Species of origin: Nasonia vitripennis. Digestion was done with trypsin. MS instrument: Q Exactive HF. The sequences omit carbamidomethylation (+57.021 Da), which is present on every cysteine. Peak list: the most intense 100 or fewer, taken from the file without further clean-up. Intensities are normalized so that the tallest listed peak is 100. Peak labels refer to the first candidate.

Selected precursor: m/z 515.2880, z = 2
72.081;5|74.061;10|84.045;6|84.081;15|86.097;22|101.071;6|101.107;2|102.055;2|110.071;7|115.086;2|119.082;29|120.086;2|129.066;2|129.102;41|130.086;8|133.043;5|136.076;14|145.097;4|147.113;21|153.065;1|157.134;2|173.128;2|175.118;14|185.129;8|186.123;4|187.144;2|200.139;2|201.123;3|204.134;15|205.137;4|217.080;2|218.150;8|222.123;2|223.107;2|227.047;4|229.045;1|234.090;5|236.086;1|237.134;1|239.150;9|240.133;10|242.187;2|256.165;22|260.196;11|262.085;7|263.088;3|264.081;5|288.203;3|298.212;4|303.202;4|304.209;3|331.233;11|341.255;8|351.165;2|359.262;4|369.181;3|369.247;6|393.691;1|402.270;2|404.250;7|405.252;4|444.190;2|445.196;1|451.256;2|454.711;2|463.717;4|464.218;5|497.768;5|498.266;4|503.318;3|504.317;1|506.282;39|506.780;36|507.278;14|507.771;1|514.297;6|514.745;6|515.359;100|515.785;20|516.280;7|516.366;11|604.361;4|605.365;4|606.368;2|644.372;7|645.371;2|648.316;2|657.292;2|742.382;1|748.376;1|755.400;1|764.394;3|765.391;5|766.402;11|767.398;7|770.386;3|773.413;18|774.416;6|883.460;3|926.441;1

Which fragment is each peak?
175.118	y1 +R
288.203	y2 +L
644.372	y5 +ENL
773.413	y6 +E
451.256	y7^2+ +K
755.400	y6-H2O
239.150	b2-H2O
240.133	b2-NH3
369.181	b3-NH3
101.071	a1
506.282	prec-H2O^2+
84.045	immonium E-H2O
84.081	immonium K-NH3
86.097	immonium L/I
101.107	immonium K
102.055	immonium E
506.780	prec-H2O^2+ M+1
507.278	prec-H2O^2+ M+2
645.371	y5 M+1
774.416	y6 M+1

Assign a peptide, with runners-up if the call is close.
QKEENLLR
Certainty: very high

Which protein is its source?
U5 small nuclear ribonucleoprotein 200 kDa helicase (100115700, A0A7M7G4R7), residues 1851 to 1858.

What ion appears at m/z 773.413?
The peak at m/z 773.413 comes from y6, that is, the last 6 residues (EENLLR), charge 1+.

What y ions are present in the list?
y1, y2, y5, y6 and y7.